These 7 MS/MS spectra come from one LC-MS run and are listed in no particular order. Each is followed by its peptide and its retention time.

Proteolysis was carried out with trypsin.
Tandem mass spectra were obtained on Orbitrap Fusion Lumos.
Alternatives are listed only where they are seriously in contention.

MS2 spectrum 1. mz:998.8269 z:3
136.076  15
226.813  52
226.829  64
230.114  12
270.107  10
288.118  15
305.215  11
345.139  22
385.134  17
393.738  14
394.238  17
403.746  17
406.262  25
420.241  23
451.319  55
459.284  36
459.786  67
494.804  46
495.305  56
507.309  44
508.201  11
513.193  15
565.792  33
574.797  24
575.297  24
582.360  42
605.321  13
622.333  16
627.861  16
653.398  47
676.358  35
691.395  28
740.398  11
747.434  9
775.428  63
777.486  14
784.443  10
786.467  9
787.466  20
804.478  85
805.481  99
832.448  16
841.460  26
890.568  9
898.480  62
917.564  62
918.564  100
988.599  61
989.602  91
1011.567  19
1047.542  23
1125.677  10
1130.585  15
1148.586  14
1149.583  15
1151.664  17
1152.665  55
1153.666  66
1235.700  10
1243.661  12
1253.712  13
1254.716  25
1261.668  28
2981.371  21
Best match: [TMTpro]-N[Deamidated]GQAVGTNTIGSSEAC[Carbamidomethyl]MLGGMAMK[TMTpro] [0.99]
Annotated peaks:
270.107	SEA-H2O internal
288.118	SEA internal
305.215	tag ion
420.241	b_1
451.319	y_1
582.360	y_2
605.321	b_3
653.398	y_3
676.358	b_4
747.434	a_5
775.428	b_5
784.443	y_4
832.448	b_6
841.460	y_5
898.480	y_6
1011.567	y_7
1047.542	b_8
1130.585	b_9-H2O
1148.586	b_9
1149.583	b_9 isotope
1243.661	b_10-H2O
1261.668	b_10
tR = 77.8 min

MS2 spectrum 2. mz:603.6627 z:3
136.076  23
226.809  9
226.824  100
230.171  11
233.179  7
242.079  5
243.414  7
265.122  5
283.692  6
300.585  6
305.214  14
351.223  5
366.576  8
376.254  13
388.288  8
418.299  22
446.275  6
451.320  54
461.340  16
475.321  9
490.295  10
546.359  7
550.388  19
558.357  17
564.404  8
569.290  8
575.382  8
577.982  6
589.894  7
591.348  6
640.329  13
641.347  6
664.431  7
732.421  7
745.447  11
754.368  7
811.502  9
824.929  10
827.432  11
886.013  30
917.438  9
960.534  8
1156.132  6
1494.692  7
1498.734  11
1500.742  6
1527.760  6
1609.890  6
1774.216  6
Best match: [TMTpro]-LC[Trioxidation]ANYIDNVK[TMTpro] [0.90]
Annotated peaks:
136.076	imm Y
305.214	tag ion
418.299	b_1
451.320	y_1
550.388	y_2
569.290	b_2
640.329	b_3
664.431	y_3
754.368	b_4
917.438	b_5
tR = 73.9 min

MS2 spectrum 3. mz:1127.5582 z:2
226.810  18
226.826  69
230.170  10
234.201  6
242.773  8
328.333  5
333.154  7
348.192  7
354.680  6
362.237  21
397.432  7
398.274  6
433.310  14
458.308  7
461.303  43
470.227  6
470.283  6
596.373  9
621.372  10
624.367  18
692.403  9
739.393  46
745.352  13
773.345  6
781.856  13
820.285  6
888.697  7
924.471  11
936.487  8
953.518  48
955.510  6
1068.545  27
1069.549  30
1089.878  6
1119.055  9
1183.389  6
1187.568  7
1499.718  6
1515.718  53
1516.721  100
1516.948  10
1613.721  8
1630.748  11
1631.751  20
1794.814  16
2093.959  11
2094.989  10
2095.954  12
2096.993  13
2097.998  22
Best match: [TMTpro]-GVYN[Deamidated]GQFDDNFAYLLGR [0.99]
Annotated peaks:
333.154	GQF internal
348.192	AYL internal
362.237	b_1
433.310	a_2
458.308	y_4
461.303	b_2
596.373	a_3
621.372	y_5
624.367	b_3
692.403	y_6
739.393	b_4
924.471	b_6
936.487	y_8-NH3
953.518	y_8
1068.545	y_9
1069.549	y_9 isotope
1515.718	y_13
1613.721	y_14-NH3
1630.748	y_14
1631.751	y_14 isotope
tR = 86.7 min

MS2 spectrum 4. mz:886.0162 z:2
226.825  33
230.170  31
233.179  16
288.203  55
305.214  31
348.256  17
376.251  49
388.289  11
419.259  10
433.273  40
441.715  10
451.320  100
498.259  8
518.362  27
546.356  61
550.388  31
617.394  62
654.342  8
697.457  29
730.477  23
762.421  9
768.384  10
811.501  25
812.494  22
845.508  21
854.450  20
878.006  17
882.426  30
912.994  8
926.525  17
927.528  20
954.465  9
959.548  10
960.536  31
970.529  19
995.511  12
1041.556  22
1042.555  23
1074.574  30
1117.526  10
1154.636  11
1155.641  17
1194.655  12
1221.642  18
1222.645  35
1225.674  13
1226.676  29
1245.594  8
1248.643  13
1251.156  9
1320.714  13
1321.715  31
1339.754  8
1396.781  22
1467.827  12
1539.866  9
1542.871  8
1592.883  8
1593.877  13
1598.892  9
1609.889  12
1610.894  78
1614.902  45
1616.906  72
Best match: [TMTpro]-AGIALN[Deamidated]DNFVK[TMTpro] [0.99]
Annotated peaks:
305.214	tag ion
348.256	a_1
376.251	b_1
433.273	b_2
451.320	y_1
518.362	a_3
546.356	b_3
550.388	y_2
617.394	b_4
697.457	y_3
730.477	b_5
811.501	y_4
845.508	b_6
926.525	y_5
927.528	y_5 isotope
960.536	b_7
1041.556	y_6
1042.555	y_6 isotope
1074.574	b_8
1154.636	y_7
1221.642	b_9
1225.674	y_8
1320.714	b_10
tR = 73.8 min

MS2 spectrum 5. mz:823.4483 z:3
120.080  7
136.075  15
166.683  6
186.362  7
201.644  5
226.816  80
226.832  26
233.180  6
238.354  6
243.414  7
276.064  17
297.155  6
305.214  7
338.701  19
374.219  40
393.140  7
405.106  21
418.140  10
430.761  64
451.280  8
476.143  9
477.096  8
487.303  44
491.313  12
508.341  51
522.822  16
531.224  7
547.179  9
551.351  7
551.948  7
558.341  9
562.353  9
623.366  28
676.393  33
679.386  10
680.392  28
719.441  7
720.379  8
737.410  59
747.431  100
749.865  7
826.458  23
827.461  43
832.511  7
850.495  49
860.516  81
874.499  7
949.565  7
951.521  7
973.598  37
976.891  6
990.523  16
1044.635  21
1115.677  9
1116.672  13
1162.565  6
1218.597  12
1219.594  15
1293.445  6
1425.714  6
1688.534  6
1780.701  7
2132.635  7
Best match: [TMTpro]-SVANAIIAAC[Carbamidomethyl]DEVLNN[Deamidated]GK[TMTpro] [0.99]
Annotated peaks:
276.064	C[Carbamidomethyl]D internal
305.214	tag ion
405.106	C[Carbamidomethyl]DE internal
418.140	AAC[Carbamidomethyl]D internal
476.143	AC[Carbamidomethyl]DE internal
491.313	b_2
508.341	y_2
562.353	b_3
623.366	y_3
676.393	b_4
719.441	a_5
720.379	y_4-NH3
737.410	y_4
747.431	b_5
850.495	y_5
860.516	b_6
949.565	y_6
973.598	b_7
1044.635	b_8
1115.677	b_9
1116.672	b_9 isotope
tR = 88.2 min

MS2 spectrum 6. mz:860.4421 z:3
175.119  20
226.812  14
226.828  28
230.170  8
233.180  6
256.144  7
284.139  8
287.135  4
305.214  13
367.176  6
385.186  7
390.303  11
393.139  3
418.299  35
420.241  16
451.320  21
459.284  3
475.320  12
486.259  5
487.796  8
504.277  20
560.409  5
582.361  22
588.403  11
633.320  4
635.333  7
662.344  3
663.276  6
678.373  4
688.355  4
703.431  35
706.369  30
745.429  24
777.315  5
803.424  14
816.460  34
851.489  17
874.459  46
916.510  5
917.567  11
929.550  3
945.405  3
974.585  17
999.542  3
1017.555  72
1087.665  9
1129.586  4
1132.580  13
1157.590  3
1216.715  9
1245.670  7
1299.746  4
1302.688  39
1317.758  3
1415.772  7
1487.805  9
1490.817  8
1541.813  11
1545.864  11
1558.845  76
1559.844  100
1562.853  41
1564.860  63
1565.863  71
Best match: [TMTpro]-N[Deamidated]NTAPAPWTYDNIAYMK[TMTpro] [0.98]
Annotated peaks:
287.135	NTA internal
305.214	tag ion
367.176	PWT-H2O internal
385.186	PWT internal
393.139	YDN internal
420.241	b_1
451.320	y_1
582.361	y_2
635.333	b_3
663.276	PWTYD internal
678.373	a_4
688.355	b_4-H2O
706.369	b_4
745.429	y_3
777.315	PWTYDN internal
803.424	b_5
816.460	y_4
874.459	b_6
929.550	y_5
1157.590	b_8
tR = 81.3 min

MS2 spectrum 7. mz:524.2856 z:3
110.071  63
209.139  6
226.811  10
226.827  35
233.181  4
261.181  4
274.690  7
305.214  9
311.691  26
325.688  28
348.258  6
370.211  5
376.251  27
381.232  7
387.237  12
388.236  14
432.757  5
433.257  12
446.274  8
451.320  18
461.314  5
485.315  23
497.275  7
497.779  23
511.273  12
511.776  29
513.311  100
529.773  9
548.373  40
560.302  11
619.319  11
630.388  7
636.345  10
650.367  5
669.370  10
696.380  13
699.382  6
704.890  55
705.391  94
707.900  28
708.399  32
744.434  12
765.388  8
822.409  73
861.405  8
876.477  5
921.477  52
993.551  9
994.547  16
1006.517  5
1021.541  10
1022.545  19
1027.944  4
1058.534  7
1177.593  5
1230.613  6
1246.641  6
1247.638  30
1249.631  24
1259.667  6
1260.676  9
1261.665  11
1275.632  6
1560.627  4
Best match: [TMTpro]-AHHVGEW[Trp->Kynurenin]ASLR [0.90]
Annotated peaks:
110.071	imm H
305.214	tag ion
325.688	b_3^2
348.258	a_1
376.251	b_1
446.274	y_4
485.315	a_2
513.311	b_2
529.773	y_9^2
619.319	y_5-NH3
636.345	y_5
650.367	b_3
765.388	y_6
822.409	y_7
921.477	y_8
1058.534	y_9
1177.593	y_10-H2O
tR = 40.0 min